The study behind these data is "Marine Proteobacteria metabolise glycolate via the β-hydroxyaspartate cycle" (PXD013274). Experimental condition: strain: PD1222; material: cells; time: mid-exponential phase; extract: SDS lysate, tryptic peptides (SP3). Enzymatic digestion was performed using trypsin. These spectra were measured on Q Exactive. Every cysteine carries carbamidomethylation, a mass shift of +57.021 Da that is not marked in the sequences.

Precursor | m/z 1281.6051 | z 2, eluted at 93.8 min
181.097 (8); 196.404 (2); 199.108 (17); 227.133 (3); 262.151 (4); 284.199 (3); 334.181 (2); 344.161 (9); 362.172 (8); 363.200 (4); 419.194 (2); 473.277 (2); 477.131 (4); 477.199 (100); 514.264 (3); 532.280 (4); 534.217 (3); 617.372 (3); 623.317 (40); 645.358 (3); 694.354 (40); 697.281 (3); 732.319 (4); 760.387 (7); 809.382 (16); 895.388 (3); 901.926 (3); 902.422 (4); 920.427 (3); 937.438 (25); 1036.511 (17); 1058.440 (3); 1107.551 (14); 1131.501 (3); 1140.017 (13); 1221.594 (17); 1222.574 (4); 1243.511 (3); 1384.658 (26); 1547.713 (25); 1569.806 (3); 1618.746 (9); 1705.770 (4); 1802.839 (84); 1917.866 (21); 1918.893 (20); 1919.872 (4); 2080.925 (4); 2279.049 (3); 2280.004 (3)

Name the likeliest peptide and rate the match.
LGIPTYDPSAYYNAVQDAPYTSR, probability 90%

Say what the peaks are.
181.097: int(PT-H2O) | 199.108: int(PT) | 262.151: y2 | 284.199: b3 | 344.161: int(PTY-H2O) | 362.172: int(PTY) | 363.200: y3 | 419.194: int(PSAY) | 477.199: int(PTYD) | 617.372: a6 | 623.317: y5 | 645.358: b6 | 694.354: y6 | 760.387: b7 | 809.382: y7 | 901.926: y16^2 | 902.422: y16^2+i | 920.427: y8-NH3 | 937.438: y8 | 1036.511: y9 | 1107.551: y10 | 1131.501: y20-NH3^2 | 1140.017: y20^2 | 1221.594: y11 | 1384.658: y12 | 1547.713: y13 | 1618.746: y14 | 1705.770: y15 | 1802.839: y16 | 1917.866: y17 | 2080.925: y18 | 2279.049: y20

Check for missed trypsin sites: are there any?
Missed cleavages: none.

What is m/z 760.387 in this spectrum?
Ion b7 is the peak at m/z 760.387: the first 7 residues (LGIPTYD), charge 1+.